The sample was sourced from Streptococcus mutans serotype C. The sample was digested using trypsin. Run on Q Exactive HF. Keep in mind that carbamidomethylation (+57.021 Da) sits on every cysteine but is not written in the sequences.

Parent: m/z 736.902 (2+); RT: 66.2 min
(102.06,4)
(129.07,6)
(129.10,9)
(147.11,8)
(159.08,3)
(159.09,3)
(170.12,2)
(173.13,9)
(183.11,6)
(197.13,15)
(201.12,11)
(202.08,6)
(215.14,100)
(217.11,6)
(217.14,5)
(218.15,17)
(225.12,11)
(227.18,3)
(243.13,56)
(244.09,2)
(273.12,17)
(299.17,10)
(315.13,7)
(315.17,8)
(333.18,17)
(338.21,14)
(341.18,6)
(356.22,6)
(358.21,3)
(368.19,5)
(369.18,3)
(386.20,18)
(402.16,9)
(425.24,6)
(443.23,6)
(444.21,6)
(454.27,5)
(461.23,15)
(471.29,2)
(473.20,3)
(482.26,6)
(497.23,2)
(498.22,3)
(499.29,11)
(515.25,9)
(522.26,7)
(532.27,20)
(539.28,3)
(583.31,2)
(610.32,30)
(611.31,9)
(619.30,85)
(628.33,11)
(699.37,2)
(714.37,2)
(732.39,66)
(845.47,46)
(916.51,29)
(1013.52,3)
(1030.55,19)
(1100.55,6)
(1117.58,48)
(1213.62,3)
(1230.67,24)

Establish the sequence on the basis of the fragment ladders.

With a charge of 2+, the precursor at m/z 736.902 amounts to 1471.789 Da as a neutral molecule.

y ions, from the C-terminus, starting at water plus a proton (19.018):
y1 147.11: +128.09 = K
y2 218.15: +71.04 = A
y3 333.18: +115.03 = D
y4 461.23: +128.05 = Q
y5 532.27: +71.04 = A
y6 619.30: +87.03 = S
y7 732.39: +113.09 = L/I
y8 845.47: +113.08 = L/I
y9 916.51: +71.04 = A
y10 1030.55: +114.04 = N
y11 1117.58: +87.03 = S
y12 1230.67: +113.09 = L/I
Whole peptide (MH+) minus the last y ion: 242.13 = perhaps E + L/I, or K + N (order unknown)

Series: b; read from: N-terminus; start: a proton (1.007):
b2 243.13: +242.12 = perhaps E + L/I, or K + N (order unknown)
b3 356.22: +113.09 = L/I
b(n) 628.33: +272.11 = a gap of unknown composition

What the steps support is [gap 242.12]LSNALLSAQDAK; they leave the rest open. Each L may be isoleucine.

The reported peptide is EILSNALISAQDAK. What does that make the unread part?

- EI: calculated 242.127, observed 242.12
Its calculated mass is 1471.788 Da, and the precursor gives 1471.789.

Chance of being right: 0.99
Ions assigned:
m/z 102.06: a1
m/z 129.10: y1-H2O
m/z 147.11: y1
m/z 159.08: SA internal
m/z 201.12: y2-NH3
m/z 202.08: SN internal
m/z 215.14: a2
m/z 218.15: y2
m/z 225.12: b2-H2O
m/z 227.18: IL internal
m/z 243.13: b2
m/z 244.09: QD internal
m/z 273.12: SNA internal
m/z 299.17: NAL internal
m/z 315.13: AQD internal
m/z 315.17: y3-H2O
m/z 333.18: y3
m/z 338.21: b3-H2O
m/z 356.22: b3
m/z 386.20: LSNA internal
m/z 402.16: SAQD internal
m/z 425.24: b4-H2O
m/z 443.23: y4-H2O
m/z 444.21: y4-NH3
m/z 461.23: y4
m/z 515.25: y5-NH3
m/z 532.27: y5
m/z 539.28: b5-H2O
m/z 610.32: b6-H2O
m/z 611.31: b6-NH3
m/z 619.30: y6
m/z 628.33: b6
m/z 714.37: y7-H2O
m/z 732.39: y7
m/z 845.47: y8
m/z 916.51: y9
m/z 1013.52: y10-NH3
m/z 1030.55: y10
m/z 1100.55: y11-NH3
m/z 1117.58: y11
m/z 1230.67: y12